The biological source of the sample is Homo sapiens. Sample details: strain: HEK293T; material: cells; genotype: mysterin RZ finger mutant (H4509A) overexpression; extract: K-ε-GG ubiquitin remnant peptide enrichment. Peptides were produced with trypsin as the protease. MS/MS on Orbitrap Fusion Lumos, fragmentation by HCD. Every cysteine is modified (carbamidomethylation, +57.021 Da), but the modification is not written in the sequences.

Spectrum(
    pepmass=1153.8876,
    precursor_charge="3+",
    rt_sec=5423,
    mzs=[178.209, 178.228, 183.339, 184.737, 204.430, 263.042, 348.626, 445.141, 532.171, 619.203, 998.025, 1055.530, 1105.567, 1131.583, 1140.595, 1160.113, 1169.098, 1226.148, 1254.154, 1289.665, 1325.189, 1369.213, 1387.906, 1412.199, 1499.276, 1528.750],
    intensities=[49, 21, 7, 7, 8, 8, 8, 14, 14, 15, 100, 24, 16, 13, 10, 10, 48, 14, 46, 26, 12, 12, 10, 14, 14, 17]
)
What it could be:
- [+42.0106]-MDSSSSSSAAGLGAVDPQLQHFIEVETQK[+114.0429]QR, probability 90%
Modifications: acetylation on the N-terminus and a diglycine remnant of ubiquitin on K29 | Molecular formula: C144H231N43O54S | Precursor error: +1.1 ppm | Share of listed intensity explained: 67% | Backbone bonds with an ion: 10 of 30 | Taxon: Homo sapiens | Residues the ladder does not order: M1-S4, G11-L12, A14-V15, P17-I23, E24-R31
Peaks accounted for:
b(4)-H2O: 445.141
b(5)-H2O: 532.171
b(6)-H2O: 619.203
y(15) 2+: 998.025
y(16) 2+: 1055.530
y(8): 1131.583
y(18) 2+: 1140.595
y(19)-H2O 2+: 1160.113
y(19) 2+: 1169.098
y(21) 2+: 1254.154
y(22) 2+: 1289.665
y(23) 2+: 1325.189
y(25) 2+: 1412.199
y(27) 2+: 1499.276